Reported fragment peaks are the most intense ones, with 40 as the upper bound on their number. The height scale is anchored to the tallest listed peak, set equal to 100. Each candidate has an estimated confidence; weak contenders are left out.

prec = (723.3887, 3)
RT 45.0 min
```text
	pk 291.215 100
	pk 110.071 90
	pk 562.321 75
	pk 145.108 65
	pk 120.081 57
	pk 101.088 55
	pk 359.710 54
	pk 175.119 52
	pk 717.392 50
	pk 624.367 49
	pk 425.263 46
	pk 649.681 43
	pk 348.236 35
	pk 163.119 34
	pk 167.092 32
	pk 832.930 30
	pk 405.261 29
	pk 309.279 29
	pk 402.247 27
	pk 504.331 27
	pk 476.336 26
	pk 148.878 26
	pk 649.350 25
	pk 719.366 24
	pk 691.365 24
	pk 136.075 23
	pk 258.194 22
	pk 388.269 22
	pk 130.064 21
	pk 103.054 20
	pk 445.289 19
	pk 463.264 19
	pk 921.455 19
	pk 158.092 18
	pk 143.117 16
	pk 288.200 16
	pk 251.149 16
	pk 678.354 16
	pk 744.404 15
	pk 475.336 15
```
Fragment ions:
imm(H)	110.071
imm(F)	120.081
tag ion	145.108
y1-NH3	158.092
y1	175.119
int(HL)	251.149
b1	258.194
y2	288.200
int(K[+144.1021]E)	402.247
b2	405.261
y3	425.263
a3	476.336
b3	504.331
y4	562.321
b9++	624.367
y5	691.365
p-H2O+++	717.392
y10++	719.366
y13++	832.930
y7	921.455
Candidate: [+144.1021]-LFVGGIK[+144.1021]EDTEEHHLR
Assignment confidence: 0.90
Other candidates: [+144.1021]-IFVGGIK[+144.1021]EDTEEHHLR, probability 0.05
Molecular formula: C91[13C]6H154N26[15N]2O28 | Precursor mass error: -8.6 ppm | Explained intensity: 55% | Cleavages seen: 10 of 15 | Order taken from the database: G4-I6, K7-D9, T10-E11

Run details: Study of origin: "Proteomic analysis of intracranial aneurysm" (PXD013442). Derived from Homo sapiens. The digestion used trypsin. The instrument was LTQ Orbitrap, and the fragmentation method was HCD.